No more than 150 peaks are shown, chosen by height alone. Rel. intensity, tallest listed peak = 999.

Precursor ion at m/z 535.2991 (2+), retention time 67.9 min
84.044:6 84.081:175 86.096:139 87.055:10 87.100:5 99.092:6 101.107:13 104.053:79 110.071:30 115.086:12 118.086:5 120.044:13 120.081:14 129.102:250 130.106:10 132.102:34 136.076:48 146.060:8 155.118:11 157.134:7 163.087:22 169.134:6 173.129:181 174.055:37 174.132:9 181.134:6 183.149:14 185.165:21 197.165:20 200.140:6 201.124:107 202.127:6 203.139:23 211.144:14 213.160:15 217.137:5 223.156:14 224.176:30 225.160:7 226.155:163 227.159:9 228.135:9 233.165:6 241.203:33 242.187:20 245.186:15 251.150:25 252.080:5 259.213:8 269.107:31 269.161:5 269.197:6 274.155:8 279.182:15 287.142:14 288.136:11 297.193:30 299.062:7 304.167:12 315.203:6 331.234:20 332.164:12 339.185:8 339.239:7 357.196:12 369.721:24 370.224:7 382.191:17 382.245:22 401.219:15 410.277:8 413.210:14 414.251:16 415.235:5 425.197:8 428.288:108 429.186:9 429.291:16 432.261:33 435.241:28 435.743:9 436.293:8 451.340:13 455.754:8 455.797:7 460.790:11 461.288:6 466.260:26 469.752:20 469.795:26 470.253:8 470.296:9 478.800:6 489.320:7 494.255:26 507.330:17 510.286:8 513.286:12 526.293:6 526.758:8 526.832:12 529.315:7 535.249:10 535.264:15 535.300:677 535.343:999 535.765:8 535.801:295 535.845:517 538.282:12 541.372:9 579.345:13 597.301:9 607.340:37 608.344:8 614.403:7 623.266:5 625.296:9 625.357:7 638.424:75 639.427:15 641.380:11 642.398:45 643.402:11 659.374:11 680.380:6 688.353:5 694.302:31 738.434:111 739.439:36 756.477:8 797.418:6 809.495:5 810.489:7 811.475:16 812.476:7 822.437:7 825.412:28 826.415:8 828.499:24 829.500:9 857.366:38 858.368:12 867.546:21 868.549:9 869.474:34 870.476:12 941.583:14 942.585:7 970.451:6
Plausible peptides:
1. SLMPKMHLL (prob. 99%)
Modifications: none
Calculated mass: 1068.5824 Da
Error: +1.2 ppm
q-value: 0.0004
From protein: Transmembrane protein 59 (TMEM59, Q9BXS4)
Location: 133-141
Protein's organism: Homo sapiens
Peak annotations: 84.08 is immonium K-NH3 | 86.10 is immonium L/I | 87.10 is immonium L/I 13C | 101.11 is immonium K | 104.05 is immonium M | 110.07 is immonium H | 132.10 is y1 | 173.13 is a2 | 174.13 is a2 13C | 201.12 is b2 | 202.13 is b2 13C | 245.19 is y2 | 304.17 is a3 | 332.16 is b3 | 357.20 is int(MPK) | 369.72 is y6++ | 370.22 is y6++ 13C | 382.19 is int(MHL) | 382.25 is y3 | 413.21 is b7++ | 435.24 is y7++ | 435.74 is y7++ 13C | 469.75 is b8++ | 470.25 is b8++ 13C | 494.26 is int(PKMH) | 510.29 is int(KMHL) | 513.29 is y4 | 526.29 is precursor-H2O++ | 535.30 is precursor++ | 535.80 is precursor++ 13C | 607.34 is int(PKMHL) | 608.34 is int(PKMHL) 13C | 641.38 is y5 | 688.35 is b6 | 738.43 is y6 | 739.44 is y6 13C | 797.42 is a7 | 825.41 is b7 | 826.42 is b7 13C | 869.47 is y7 | 870.48 is y7 13C

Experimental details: Sample species: Homo sapiens. Recorded for this sample: run type: fraction series; strain: SK-N-MC expressing HLA-A*02:01; material: cells; health: Ewing sarcoma; treatment: interferon gamma; dose: 100 IU/mL; time: 24 h; extract: HLA class I peptides (bb7.2 immunoprecipitation); fraction: 8. The peptides were measured without protease digestion. Instrument: Orbitrap Fusion; fragmentation: HCD.